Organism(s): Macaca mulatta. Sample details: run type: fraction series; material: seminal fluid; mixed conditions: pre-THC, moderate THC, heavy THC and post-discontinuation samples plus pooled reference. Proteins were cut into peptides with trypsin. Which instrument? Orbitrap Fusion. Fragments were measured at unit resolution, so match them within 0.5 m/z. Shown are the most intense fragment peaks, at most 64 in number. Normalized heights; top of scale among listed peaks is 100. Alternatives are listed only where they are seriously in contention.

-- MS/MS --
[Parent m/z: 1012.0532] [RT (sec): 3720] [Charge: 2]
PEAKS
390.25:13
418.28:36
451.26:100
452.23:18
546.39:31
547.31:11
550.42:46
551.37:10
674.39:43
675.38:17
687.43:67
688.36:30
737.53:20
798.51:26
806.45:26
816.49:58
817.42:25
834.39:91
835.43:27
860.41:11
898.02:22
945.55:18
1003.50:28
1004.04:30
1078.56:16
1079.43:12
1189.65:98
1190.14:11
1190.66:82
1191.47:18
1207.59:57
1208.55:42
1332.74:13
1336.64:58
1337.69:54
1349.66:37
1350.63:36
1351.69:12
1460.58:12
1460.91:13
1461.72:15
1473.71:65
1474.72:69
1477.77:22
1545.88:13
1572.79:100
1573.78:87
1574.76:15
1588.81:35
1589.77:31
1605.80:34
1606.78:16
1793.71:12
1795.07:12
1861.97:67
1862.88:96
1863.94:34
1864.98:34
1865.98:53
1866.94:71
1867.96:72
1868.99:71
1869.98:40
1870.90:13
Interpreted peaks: 451.26 (y1 +K(+304.21)), 550.42 (y2 +V), 687.43 (y3 +H), 816.49 (y4 +E), 945.55 (y5 +E), 1189.65 (y7 +PF), 1349.66 (y8 +C(+57.02)), 1477.77 (y9 +Q), 1605.80 (y10 +Q), 418.28 (b1 +(+304.21)-L), 546.39 (b2 +Q), 674.39 (b3 +Q), 834.39 (b4 +C(+57.02)), 1078.56 (b6 +PF), 1207.59 (b7 +E), 1336.64 (b8 +E), 1473.71 (b9 +H), 737.53 (b9++), 1572.79 (b10 +V), 798.51 (y4-H2O), 1332.74 (y8-NH3), 390.25 (a1), 806.45 (a4), 452.23 (y1 isotope), 547.31 (b2 isotope), 551.37 (y2 isotope), 675.38 (b3 isotope), 688.36 (y3 isotope), 835.43 (b4 isotope), 1079.43 (b6 isotope), 1208.55 (b7 isotope), 1337.69 (b8 isotope), 1350.63 (y8 isotope), 1474.72 (b9 isotope), 1573.78 (b10 isotope), 1606.78 (y10 isotope)
Putative peptide: (+304.21)-LQQC(+57.02)PFEEHVK(+304.21) - 0.99
Modifications: a TMTpro tag on the N-terminus, carbamidomethylation on C4 and a TMTpro tag on K11; Matched intensity: 61%; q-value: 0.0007; Order taken from the database: P5-F6